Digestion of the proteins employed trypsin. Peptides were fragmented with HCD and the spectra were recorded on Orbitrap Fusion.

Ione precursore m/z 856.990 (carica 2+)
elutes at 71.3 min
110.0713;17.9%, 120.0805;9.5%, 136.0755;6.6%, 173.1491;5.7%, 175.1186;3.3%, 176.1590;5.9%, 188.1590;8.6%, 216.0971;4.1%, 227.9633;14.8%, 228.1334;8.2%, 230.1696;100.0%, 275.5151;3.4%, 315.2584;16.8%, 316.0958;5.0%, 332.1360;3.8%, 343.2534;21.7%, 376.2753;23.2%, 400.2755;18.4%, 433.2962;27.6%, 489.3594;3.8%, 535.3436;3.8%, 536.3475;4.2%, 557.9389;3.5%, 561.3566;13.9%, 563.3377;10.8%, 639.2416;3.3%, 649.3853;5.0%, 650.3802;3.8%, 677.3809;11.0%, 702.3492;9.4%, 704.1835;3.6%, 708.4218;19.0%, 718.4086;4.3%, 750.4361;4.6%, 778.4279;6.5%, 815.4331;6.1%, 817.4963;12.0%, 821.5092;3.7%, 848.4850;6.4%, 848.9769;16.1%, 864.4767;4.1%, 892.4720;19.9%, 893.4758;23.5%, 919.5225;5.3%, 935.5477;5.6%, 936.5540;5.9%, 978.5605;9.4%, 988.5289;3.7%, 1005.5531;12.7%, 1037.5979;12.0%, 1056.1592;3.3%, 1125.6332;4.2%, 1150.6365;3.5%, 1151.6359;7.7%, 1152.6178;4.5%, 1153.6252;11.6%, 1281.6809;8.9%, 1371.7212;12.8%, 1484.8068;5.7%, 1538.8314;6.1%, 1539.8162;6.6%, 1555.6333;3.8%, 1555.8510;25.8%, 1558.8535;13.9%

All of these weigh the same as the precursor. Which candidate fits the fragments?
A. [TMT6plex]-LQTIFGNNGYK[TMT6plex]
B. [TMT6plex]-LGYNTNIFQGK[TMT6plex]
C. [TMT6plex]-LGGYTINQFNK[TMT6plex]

Best fit: B

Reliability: almost certain
Ions assigned: {"120.08": "Imm-F", "136.08": "Imm-Y", "230.17": "tag ion", "315.26": "a1", "343.25": "b1", "376.28": "y1", "400.28": "b2", "433.30": "y2", "535.34": "a3", "561.36": "y3", "563.34": "b3", "649.39": "a4", "677.38": "b4", "708.42": "y4", "750.44": "a5", "778.43": "b5", "821.51": "y5", "864.48": "a6", "892.47": "b6", "935.55": "y6", "936.55": "y6 isotope", "988.53": "b7-17", "1005.55": "b7", "1150.64": "y8", "1152.62": "b8"}